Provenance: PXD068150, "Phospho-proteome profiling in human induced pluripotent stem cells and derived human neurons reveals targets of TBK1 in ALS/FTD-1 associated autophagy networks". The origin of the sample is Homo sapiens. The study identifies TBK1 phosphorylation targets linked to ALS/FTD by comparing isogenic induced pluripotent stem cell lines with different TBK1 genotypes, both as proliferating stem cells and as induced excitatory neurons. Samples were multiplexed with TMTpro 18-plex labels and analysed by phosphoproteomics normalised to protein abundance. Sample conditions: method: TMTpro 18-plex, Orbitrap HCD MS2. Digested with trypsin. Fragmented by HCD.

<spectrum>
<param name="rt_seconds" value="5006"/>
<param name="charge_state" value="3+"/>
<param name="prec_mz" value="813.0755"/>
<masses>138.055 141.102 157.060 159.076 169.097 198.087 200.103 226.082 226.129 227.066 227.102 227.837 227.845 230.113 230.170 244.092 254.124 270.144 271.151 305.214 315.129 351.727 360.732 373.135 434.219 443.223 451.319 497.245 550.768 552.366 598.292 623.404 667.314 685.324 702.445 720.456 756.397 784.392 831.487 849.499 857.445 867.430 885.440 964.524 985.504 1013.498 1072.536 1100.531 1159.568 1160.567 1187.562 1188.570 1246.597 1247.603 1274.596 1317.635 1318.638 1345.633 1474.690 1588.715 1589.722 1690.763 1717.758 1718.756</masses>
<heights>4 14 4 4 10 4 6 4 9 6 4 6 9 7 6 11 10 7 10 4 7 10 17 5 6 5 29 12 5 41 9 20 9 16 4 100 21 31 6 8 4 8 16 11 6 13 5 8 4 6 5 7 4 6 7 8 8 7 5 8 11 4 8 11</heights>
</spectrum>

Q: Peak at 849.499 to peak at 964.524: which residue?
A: Peak-to-peak difference 115.025; matches aspartate (D), residue mass 115.027.

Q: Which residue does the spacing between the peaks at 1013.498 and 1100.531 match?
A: Between the peaks lies a gap of 87.033, matching serine (S), for which the residue mass is 87.032.

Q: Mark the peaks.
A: y1+ +K[+304.2071] = 451.32; y2+ +T = 552.37; y3+ +A = 623.40; y4+ +P = 720.46; y4++ = 360.73; y5+ +E = 849.50; y6+ +D = 964.52; b2+ +RN = 271.15; b4+ +PE = 497.25; b5+ +T = 598.29; b6+ +S = 685.32; b7+ +V = 784.39; b8+ +T = 885.44; b8++ = 443.22; b9+ +Q = 1013.50; b10+ +S = 1100.53; b10++ = 550.77; b11+ +S = 1187.56; b12+ +S = 1274.60; b13+ +A = 1345.63; b15+ +QD = 1588.72; b16+ +E = 1717.76; y4-H2O+ = 702.45; y4-H2O++ = 351.73; y5-H2O+ = 831.49; b2-NH3+ = 254.12; b6-H2O+ = 667.31; b8-H2O+ = 867.43; b8-H2O++ = 434.22; a7+ = 756.40; a8+ = 857.45; a9+ = 985.50; a10+ = 1072.54; a11+ = 1159.57; a12+ = 1246.60; a13+ = 1317.64; int(PA-CO) = 141.10; int(SA) = 159.08; int(PA) = 169.10; int(AQ) = 200.10; int(PE) = 227.10; int(TQ) = 230.11; int(QD) = 244.09; int(PAT) = 270.14; int(AQD) = 315.13; int(QDE) = 373.14; intact tag = 305.21; b11+ isotope = 1188.57; a12+ isotope = 1247.60; a13+ isotope = 1318.64; b15+ isotope = 1589.72; b16+ isotope = 1718.76

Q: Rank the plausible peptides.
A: RNPETSVTQSSSAQDEPATK[+304.2071]
Certainty: near certain, 99%
Runners-up: none close

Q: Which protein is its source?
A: Pre-mRNA-splicing factor CWC22 homolog (CWC22, Q9HCG8), residues 97 to 116.

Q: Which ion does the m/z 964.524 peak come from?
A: m/z 964.524 is labelled y6+, which refers to the last 6 residues (DEPATK), charge 1+.